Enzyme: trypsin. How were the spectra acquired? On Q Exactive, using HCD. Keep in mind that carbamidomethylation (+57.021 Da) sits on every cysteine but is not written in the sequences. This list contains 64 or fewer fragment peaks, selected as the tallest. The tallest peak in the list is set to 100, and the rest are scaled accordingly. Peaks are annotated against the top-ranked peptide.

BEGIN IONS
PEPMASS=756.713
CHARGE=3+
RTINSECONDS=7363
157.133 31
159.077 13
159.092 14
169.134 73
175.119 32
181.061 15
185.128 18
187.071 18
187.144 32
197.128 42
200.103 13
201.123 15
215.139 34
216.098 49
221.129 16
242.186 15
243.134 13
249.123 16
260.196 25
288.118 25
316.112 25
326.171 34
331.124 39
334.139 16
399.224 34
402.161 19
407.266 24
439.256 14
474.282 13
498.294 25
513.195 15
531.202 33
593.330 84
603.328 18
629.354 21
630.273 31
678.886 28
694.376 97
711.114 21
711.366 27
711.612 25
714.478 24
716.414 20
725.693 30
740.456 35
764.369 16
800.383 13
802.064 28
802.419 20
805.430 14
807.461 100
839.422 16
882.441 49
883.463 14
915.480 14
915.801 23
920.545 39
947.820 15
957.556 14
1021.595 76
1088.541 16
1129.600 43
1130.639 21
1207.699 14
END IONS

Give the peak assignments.
260.196: y2 +LK
407.266: y3 +F
593.330: y5 +GE
694.376: y6 +T
807.461: y7 +L
920.545: y8 +L
1021.595: y9 +T
1207.699: y11 +SV
216.098: b2 +SQ
331.124: b3 +D
402.161: b4 +A
531.202: b5 +E
630.273: b6 +V
242.186: y2-H2O
513.195: b5-H2O
288.118: int. TGE
316.112: int. DAE
334.139: int. GEF

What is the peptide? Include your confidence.
SQDAEVGDGTTSVTLLTGEFLK, 0.99

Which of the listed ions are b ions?
b2, b3, b4, b5 and b6.

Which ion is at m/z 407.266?
Ion: y3. m/z: 407.266. Corresponds to the last 3 residues (FLK), charge 1+.

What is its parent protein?
T-complex protein 1 subunit eta (NEMVEDRAFT_v1g238513, A7RIF0), residues 84 to 105.